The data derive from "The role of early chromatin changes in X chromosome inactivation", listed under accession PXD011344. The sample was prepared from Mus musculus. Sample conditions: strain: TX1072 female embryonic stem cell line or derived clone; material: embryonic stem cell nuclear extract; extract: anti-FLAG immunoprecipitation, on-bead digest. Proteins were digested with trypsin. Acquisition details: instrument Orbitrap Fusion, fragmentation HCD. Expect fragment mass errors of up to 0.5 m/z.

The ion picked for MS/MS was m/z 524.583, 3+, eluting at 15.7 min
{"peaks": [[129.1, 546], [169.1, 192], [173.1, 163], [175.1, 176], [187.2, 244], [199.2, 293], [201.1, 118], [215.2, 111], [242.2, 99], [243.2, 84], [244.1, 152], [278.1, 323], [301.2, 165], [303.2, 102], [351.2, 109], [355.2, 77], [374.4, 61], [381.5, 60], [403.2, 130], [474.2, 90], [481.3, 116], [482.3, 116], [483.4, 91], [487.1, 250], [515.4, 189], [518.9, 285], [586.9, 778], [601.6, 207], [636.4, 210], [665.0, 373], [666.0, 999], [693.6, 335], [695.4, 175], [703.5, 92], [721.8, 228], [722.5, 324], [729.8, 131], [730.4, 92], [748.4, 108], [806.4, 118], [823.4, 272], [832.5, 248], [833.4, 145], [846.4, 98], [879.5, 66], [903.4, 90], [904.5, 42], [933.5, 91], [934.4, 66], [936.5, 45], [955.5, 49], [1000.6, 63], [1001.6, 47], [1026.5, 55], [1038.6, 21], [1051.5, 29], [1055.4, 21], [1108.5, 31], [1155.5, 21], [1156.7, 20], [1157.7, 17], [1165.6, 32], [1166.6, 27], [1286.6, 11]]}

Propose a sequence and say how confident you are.
[Acetyl]-SGGGVIRGPAGNNDCR, probability 99%

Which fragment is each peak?
175.1 y1 | 278.1 y2 | 846.4 y8 | 903.4 y9 | 586.9 y11++ | 636.4 y12++ | 665.0 y13++ | 693.6 y14++ | 721.8 y15++ | 187.2 b2 | 244.1 b3 | 301.2 b4 | 823.4 b9 | 1155.5 y11-NH3 | 169.1 b2-H2O | 806.4 b9-NH3 | 403.2 b9-H2O++ | 933.5 b11-H2O | 518.9 precursor-H2O+++ | 904.5 y9 M+1 | 934.4 b11-H2O M+1

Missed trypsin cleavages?
missed=1; after R7.

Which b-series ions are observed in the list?
b2, b3, b4 and b9.

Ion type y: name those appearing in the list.
y1, y2, y8, y9, y11, y12, y13, y14 and y15.